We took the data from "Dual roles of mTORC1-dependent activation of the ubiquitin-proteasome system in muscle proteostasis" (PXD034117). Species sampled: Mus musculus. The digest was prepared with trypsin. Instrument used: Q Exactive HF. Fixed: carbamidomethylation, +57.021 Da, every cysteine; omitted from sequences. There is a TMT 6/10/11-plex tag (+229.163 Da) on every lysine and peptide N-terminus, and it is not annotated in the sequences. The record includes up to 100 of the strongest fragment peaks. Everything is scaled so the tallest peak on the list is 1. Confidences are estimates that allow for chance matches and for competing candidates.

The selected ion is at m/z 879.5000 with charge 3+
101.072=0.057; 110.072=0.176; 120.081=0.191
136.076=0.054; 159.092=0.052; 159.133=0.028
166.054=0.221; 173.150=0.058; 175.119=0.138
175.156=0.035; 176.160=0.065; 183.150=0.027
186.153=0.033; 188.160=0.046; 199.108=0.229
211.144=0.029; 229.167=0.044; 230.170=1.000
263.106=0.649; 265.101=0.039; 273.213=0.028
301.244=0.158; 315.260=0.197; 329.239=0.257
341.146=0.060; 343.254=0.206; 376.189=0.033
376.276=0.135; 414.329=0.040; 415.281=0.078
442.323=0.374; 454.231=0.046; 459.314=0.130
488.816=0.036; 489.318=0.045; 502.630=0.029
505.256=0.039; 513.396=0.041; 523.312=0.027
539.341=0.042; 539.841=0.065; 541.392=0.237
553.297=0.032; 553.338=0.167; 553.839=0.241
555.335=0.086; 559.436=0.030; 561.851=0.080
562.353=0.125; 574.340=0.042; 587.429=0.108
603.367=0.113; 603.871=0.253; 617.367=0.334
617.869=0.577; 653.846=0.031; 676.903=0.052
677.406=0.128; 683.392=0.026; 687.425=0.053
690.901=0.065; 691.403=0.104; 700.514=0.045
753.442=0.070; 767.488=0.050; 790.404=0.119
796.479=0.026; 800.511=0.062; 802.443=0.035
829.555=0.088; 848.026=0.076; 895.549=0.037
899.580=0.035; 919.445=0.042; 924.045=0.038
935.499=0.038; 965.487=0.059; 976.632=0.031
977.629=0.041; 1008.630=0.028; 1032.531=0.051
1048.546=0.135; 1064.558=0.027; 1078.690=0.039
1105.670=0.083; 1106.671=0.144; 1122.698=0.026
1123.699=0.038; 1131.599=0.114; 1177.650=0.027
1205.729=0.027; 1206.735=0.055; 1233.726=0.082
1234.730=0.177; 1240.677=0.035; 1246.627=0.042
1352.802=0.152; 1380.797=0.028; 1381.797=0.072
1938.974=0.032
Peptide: VLVPEHEKDVLEWVACVR, 0.99
Mods: only the fixed ones; Precursor mass error: +8.3 ppm; Intensity explained: 32%; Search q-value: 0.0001; Species: Mus musculus; Observed mass: 2635.478 Da; Stretches of unproven order: P4-E5, H6-E7, W13-V14, A15-V17
Marked peaks:
  175.119 y1
  505.256 y4
  790.404 y6
  919.445 y7
  1032.531 y8
  1131.599 y9
  1246.627 y10
  802.443 y11²⁺
  935.499 y13²⁺
  1048.546 y15²⁺
  329.239 b1
  442.323 b2
  541.392 b3
  767.488 b5
  753.442 b9²⁺
  924.045 b12²⁺
  301.244 a1
  414.329 a2
  513.396 a3
  965.487 internal PEHEKD
  110.072 H immonium
  159.092 W immonium
  230.170 intact tag